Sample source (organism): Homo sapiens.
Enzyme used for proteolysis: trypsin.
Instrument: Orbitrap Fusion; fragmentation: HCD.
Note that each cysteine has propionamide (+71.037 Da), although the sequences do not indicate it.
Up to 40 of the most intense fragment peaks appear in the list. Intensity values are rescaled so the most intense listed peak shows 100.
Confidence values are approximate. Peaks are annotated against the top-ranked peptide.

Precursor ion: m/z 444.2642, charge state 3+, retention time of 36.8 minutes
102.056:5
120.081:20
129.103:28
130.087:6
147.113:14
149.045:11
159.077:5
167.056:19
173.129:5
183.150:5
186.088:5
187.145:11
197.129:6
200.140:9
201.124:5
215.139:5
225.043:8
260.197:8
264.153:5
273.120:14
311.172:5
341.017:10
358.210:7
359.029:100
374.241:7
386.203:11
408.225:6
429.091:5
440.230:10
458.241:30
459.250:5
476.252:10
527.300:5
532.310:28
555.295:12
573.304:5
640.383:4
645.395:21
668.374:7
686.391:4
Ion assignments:
  102.06 a1
  120.08 F immonium
  129.10 y1-H2O
  130.09 y1-NH3
  147.11 y1
  260.20 y2
  273.12 int. SAN
  311.17 b3-H2O
  374.24 y3
  386.20 int. LSAN
  458.24 b4-H2O
  476.25 b4
  532.31 y5
  555.30 b5-H2O
  573.30 b5
  645.40 y6
  668.37 b6-H2O
  686.39 b6
Proposed peptide: EAKFPILSANIK [0.99]
Modifications: none; Molecular formula: C62H103N15O17; Theoretical neutral mass: 1329.7656 Da; Mass error: +3.9 ppm; Intensity explained: 48%; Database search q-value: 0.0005; Taxon: Homo sapiens; Neutral mass: 1329.771 Da; Stretches of unproven order: E1-F4, S8-A9